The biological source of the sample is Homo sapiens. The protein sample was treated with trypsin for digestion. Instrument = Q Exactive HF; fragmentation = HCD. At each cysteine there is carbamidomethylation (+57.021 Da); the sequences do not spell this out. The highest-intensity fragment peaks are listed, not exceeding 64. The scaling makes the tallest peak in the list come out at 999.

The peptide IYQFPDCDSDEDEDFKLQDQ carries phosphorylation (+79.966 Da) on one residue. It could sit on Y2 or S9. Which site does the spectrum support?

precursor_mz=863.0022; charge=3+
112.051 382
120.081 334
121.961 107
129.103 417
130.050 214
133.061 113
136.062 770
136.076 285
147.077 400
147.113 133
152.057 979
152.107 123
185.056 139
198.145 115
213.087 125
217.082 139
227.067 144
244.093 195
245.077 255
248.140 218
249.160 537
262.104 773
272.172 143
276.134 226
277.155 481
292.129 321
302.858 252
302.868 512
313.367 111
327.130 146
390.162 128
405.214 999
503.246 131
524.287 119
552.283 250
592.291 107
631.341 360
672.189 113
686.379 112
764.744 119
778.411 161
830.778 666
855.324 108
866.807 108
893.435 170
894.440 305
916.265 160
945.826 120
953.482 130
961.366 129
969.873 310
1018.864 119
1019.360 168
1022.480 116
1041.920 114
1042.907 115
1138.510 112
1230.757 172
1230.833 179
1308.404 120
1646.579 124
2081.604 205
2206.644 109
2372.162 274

Answer: S9 (IYQFPDCDS[Phospho]DEDEDFKLQDQ). For b2 at 277.155, b3 at 405.214 and b4 at 552.283, S9 gives a match and placement on Y2 gives none.

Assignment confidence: very high
Ions assigned: Imm-F = 120.081, y1-NH3 = 130.050, Imm-Y = 136.076, y1 = 147.077, y2-H2O = 244.093, y2-NH3 = 245.077, a2 = 249.160, y2 = 262.104, b2 = 277.155, y3 = 390.162, b3 = 405.214, y4 = 503.246, a4 = 524.287, b4 = 552.283, y5 = 631.341, y6 = 778.411, y7 = 893.435, y8 = 1022.480, y17-H3PO4²⁺ = 1042.907, y13-NH3 = 1646.579